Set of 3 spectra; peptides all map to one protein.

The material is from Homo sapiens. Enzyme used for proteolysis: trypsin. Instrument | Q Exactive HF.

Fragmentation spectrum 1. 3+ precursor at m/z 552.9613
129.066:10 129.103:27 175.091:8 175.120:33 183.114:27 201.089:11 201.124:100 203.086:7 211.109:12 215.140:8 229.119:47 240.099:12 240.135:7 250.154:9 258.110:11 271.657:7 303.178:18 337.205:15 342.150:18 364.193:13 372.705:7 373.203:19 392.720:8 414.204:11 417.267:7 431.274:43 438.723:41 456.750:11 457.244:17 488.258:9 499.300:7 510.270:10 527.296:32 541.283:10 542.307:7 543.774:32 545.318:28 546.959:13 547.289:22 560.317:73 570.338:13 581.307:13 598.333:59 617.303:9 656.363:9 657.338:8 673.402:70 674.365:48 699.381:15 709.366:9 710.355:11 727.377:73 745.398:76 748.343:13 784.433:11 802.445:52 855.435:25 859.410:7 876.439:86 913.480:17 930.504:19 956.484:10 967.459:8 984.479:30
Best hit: QRELAEQELEKQR, 0.99
Labelled peaks:
129.066 10 ?
129.103 27 ?
175.091 8 ?
175.120 33 y1
183.114 27 ?
201.089 11 internal AE
201.124 100 ?
203.086 7 ?
211.109 12 ?
215.140 8 ?
229.119 47 ?
240.099 12 internal EQ-H2O
240.135 7 ?
250.154 9 ?
258.110 11 internal EQ
271.657 7 y4-H2O(2+)
303.178 18 y2
337.205 15 y5(2+)
342.150 18 ?
364.193 13 b6(2+)
372.705 7 ?
373.203 19 ?
392.720 8 y6-H2O(2+)
414.204 11 ?
417.267 7 ?
431.274 43 y3
438.723 41 ?
456.750 11 y7-H2O(2+)
457.244 17 y7-NH3(2+)
488.258 9 ?
499.300 7 a4
510.270 10 b4-NH3
527.296 32 b4
541.283 10 ?
542.307 7 y4-H2O
543.774 32 ?
545.318 28 ?
546.959 13 precursor-H2O(3+)
547.289 22 precursor-NH3(3+)
560.317 73 y4
570.338 13 a5
581.307 13 b5-NH3
598.333 59 b5
617.303 9 ?
656.363 9 ?
657.338 8 ?
673.402 70 y5
674.365 48 ?
699.381 15 a6
709.366 9 b6-H2O
710.355 11 b6-NH3
727.377 73 b6
745.398 76 ?
748.343 13 ?
784.433 11 y6-H2O
802.445 52 y6
855.435 25 b7
859.410 7 ?
876.439 86 ?
913.480 17 y7-NH3
930.504 19 y7
956.484 10 a8
967.459 8 b8-NH3
984.479 30 b8

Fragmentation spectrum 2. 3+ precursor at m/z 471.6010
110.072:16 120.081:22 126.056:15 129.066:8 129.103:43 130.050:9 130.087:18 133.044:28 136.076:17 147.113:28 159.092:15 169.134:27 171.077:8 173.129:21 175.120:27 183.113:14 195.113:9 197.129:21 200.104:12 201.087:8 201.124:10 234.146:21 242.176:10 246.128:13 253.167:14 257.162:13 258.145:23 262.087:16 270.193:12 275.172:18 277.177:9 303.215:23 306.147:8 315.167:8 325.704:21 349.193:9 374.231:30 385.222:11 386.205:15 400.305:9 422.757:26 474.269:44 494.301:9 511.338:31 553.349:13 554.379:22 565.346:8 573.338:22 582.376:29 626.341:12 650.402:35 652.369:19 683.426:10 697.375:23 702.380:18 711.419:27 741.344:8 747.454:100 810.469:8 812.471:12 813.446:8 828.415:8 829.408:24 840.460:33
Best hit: LRLQAEEVAQQK, 0.99
Labelled peaks:
110.072 16 ?
120.081 22 ?
126.056 15 ?
129.066 8 ?
129.103 43 y1-H2O
130.050 9 ?
130.087 18 y1-NH3
133.044 28 ?
136.076 17 ?
147.113 28 y1
159.092 15 ?
169.134 27 ?
171.077 8 ?
173.129 21 ?
175.120 27 ?
183.113 14 ?
195.113 9 ?
197.129 21 ?
200.104 12 ?
201.087 8 ?
201.124 10 ?
234.146 21 ?
242.176 10 ?
246.128 13 ?
253.167 14 b2-NH3
257.162 13 y2-H2O
258.145 23 y2-NH3
262.087 16 ?
270.193 12 b2
275.172 18 y2
277.177 9 ?
303.215 23 ?
306.147 8 ?
315.167 8 ?
325.704 21 ?
349.193 9 ?
374.231 30 ?
385.222 11 y3-H2O
386.205 15 y3-NH3
400.305 9 ?
422.757 26 ?
474.269 44 y4
494.301 9 ?
511.338 31 b4
553.349 13 ?
554.379 22 a5
565.346 8 b5-NH3
573.338 22 y5
582.376 29 b5
626.341 12 ?
650.402 35 ?
652.369 19 ?
683.426 10 a6
697.375 23 ?
702.380 18 y6
711.419 27 b6
741.344 8 ?
747.454 100 ?
810.469 8 ?
812.471 12 a7
813.446 8 ?
828.415 8 ?
829.408 24 ?
840.460 33 b7

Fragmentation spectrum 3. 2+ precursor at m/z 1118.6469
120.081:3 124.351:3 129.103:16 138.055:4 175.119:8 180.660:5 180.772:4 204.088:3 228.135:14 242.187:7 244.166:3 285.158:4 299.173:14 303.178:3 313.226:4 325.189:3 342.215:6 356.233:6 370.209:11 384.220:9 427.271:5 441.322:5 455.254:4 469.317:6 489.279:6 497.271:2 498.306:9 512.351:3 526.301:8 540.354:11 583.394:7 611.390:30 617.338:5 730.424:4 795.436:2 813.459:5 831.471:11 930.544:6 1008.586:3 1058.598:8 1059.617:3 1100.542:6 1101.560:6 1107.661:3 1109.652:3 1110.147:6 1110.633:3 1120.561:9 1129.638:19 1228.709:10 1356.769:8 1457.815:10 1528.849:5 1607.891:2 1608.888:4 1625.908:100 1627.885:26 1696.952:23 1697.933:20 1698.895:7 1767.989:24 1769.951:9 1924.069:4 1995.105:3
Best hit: LKAGVAAPATQVAQVTLQSVQR, 0.99
Labelled peaks:
120.081 3 ?
124.351 3 ?
129.103 16 ?
138.055 4 ?
175.119 8 y1
180.660 5 ?
180.772 4 ?
204.088 3 ?
228.135 14 internal QV
242.187 7 b2
244.166 3 ?
285.158 4 ?
299.173 14 internal QVA
303.178 3 y2
313.226 4 b3
325.189 3 ?
342.215 6 ?
356.233 6 internal KAGV
370.209 11 ?
384.220 9 ?
427.271 5 ?
441.322 5 a5
455.254 4 ?
469.317 6 b5
489.279 6 y4
497.271 2 internal PATQV
498.306 9 ?
512.351 3 ?
526.301 8 ?
540.354 11 b6
583.394 7 a7
611.390 30 b7
617.338 5 y5
730.424 4 y6
795.436 2 ?
813.459 5 y15(2+)
831.471 11 y7
930.544 6 y8
1008.586 3 b11
1058.598 8 y9
1059.617 3 ?
1100.542 6 ?
1101.560 6 ?
1107.661 3 b12
1109.652 3 precursor-H2O(2+)
1110.147 6 precursor-NH3(2+)
1110.633 3 ?
1120.561 9 ?
1129.638 19 y10
1228.709 10 y11
1356.769 8 y12
1457.815 10 y13
1528.849 5 y14
1607.891 2 y15-H2O
1608.888 4 y15-NH3
1625.908 100 y15
1627.885 26 ?
1696.952 23 y16
1697.933 20 ?
1698.895 7 ?
1767.989 24 y17
1769.951 9 ?
1924.069 4 y19
1995.105 3 y20

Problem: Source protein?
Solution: Plectin (PLEC, Q15149).